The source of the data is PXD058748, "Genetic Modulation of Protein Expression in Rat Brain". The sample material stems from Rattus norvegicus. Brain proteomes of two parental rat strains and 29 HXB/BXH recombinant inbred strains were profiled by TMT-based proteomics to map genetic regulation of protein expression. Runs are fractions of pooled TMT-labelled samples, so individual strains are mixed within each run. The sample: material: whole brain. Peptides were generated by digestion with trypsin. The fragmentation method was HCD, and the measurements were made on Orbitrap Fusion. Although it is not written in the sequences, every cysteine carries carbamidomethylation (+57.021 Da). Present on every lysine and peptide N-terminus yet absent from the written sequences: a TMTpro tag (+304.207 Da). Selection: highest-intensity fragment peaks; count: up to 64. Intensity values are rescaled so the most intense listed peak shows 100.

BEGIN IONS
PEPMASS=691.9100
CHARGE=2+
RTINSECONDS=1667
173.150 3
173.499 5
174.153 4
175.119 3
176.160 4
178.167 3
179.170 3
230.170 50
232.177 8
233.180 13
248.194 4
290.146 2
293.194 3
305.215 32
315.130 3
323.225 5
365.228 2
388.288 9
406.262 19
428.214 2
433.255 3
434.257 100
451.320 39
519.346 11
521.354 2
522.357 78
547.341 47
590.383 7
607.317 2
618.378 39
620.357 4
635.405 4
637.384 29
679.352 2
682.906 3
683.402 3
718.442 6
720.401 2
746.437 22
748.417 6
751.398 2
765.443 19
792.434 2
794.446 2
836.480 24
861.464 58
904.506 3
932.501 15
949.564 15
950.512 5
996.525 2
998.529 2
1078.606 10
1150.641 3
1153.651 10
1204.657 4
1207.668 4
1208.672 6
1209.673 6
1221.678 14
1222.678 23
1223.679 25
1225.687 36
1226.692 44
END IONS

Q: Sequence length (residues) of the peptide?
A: Number of residues: 7.

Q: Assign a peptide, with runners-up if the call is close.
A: ELAQDAK (0.99)

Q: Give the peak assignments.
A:
* 305.215 = whole tag
* 315.130 = int AQD
* 406.262 = a1
* 428.214 = int LAQD
* 434.257 = b1
* 451.320 = y1
* 519.346 = a2
* 522.357 = y2
* 547.341 = b2
* 590.383 = a3
* 618.378 = b3
* 620.357 = y3-17
* 637.384 = y3
* 682.906 = precursor-18^2
* 683.402 = precursor-17^2
* 718.442 = a4
* 746.437 = b4
* 748.417 = y4-17
* 765.443 = y4
* 836.480 = y5
* 861.464 = b5
* 904.506 = a6
* 932.501 = b6
* 949.564 = y6

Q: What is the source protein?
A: Inositol 1,4,5-trisphosphate-gated calcium channel ITPR1 (Itpr1, P29994), residues 714 to 720.